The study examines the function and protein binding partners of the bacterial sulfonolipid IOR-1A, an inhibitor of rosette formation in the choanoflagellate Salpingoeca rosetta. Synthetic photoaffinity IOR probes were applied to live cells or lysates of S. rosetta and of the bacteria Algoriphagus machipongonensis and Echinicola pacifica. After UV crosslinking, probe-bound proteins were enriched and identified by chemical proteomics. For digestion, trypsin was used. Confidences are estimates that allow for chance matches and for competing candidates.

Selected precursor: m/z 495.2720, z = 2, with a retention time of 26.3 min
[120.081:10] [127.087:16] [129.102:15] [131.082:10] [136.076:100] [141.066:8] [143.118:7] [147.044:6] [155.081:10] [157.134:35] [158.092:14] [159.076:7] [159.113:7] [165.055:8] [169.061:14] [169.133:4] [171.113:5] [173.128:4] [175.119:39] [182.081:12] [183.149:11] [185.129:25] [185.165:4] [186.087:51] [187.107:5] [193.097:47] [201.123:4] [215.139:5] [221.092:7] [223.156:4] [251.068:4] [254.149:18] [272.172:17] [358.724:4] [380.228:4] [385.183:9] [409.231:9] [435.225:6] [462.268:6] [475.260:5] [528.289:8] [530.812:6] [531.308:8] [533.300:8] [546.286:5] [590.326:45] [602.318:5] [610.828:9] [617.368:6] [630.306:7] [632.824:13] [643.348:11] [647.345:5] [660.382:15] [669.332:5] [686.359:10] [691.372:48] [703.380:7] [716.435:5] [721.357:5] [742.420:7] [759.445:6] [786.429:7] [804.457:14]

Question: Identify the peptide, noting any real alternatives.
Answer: ANLTGATVSR (confidence 99%)

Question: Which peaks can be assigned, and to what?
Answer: {"a2": 158.092, "b2-NH3": 169.061, "y1": 175.119, "b2": 186.087, "y4": 462.268, "y5": 533.300, "y6": 590.326, "y7": 691.372, "y8": 804.457}

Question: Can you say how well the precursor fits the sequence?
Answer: The calculated value is m/z 495.2724, and the resulting error is -0.7 ppm.